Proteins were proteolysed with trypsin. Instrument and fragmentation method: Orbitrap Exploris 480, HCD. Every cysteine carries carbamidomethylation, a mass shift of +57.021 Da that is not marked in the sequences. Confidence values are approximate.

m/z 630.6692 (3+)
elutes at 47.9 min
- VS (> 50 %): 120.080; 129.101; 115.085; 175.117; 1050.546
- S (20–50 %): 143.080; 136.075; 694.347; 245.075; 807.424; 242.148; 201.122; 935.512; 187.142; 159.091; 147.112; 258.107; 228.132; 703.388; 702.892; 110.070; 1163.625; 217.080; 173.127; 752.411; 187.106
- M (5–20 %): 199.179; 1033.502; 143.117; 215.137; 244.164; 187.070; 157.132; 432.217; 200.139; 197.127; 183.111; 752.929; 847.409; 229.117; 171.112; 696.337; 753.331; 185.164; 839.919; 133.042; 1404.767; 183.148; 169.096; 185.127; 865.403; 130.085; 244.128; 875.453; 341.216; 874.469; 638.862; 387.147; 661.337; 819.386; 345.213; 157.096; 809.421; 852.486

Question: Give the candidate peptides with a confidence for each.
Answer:
- AADEVGALIDKIYVQER: very high

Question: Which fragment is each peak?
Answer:
y1	175.117
y3	432.217
y5	694.347
y6	807.424
y7	935.512
y8	1050.546
y9	1163.625
y10++	638.862
y12	1404.767
y12++	702.892
y13++	752.411
y15++	874.469
b2	143.080
b3	258.107
b4	387.147
a2	115.085
internal VGA	228.132
internal GAL	242.148
internal VGAL	341.216
immonium Y	136.075
y12++ M+1	703.388

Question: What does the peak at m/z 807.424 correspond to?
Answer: Ion y6 is the peak at m/z 807.424: the last 6 residues (IYVQER), charge 1+.

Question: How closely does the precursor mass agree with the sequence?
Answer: The computed m/z is 630.6704; the error is therefore -1.9 ppm.